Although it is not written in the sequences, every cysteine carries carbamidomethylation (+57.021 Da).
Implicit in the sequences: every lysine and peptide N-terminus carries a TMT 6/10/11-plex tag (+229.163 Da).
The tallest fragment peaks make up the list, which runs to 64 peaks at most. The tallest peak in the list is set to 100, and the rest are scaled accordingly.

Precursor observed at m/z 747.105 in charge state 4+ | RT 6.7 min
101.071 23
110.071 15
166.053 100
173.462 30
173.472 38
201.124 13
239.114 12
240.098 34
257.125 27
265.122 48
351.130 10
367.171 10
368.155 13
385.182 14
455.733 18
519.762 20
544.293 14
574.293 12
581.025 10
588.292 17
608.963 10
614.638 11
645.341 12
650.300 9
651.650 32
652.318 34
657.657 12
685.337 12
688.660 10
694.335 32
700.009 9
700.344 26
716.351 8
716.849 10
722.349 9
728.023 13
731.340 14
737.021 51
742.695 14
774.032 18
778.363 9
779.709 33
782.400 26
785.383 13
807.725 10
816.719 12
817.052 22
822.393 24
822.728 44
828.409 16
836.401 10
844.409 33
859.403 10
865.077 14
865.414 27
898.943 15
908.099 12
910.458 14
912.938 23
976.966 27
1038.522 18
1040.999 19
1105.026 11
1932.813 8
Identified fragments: y1 = 166.053 | y2 = 265.122 | b3 = 544.293 | b4 = 645.341 | b5 = 782.400 | b6 = 910.458 | b6++ = 455.733 | b7 = 1038.522 | b7++ = 519.762 | b8++ = 588.292 | b9++ = 652.318 | b10++ = 716.351 | b12++ = 844.409 | b13++ = 912.938 | b13+++ = 608.963 | b14++ = 976.966 | b14+++ = 651.650 | b15++ = 1040.999 | b15+++ = 694.335 | b16++ = 1105.026 | b16+++ = 737.021 | b17+++ = 779.709 | b18+++ = 822.393 | b19+++ = 865.077 | y2-CH4SO = 201.124 | internal TH = 239.114 | internal QQ = 257.125 | internal THQ = 367.171 | internal ETH = 368.155 | internal QQQ = 385.182 | immonium Q = 101.071 | immonium H = 110.071 | b10++ isotope = 716.849 | b18+++ isotope = 822.728 | b19+++ isotope = 865.414
ID: GQETHQQHQQQQHQQQQQQQVM[+15.9949] (99%)
Modified residues: oxidation on M22
Molecular formula: C117[13C]4H190N43[15N]O43S
Calculated mass: 2984.3859 Da
Intensity explained: 67%
Cleavages seen: 18 of 21
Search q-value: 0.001
Source protein: alpha-1,2-Mannosidase (CTHT_0060640, G0SF33)
Taxon: Chaetomium thermophilum
Observed mass: 2984.391 Da
Residues the ladder does not order: G1-E3

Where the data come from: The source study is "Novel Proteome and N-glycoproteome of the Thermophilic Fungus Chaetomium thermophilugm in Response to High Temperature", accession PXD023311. Derived from Thermochaetoides thermophila. Sample details: strain: CGMCC 3.17990; material: mycelium; medium: CCM medium; time: 3 days growth; temperature: 30, 50 and 55 °C mixed in one TMT set; fraction: 1. The digest was prepared with trypsin. How were the spectra acquired? On Q Exactive Plus, using HCD.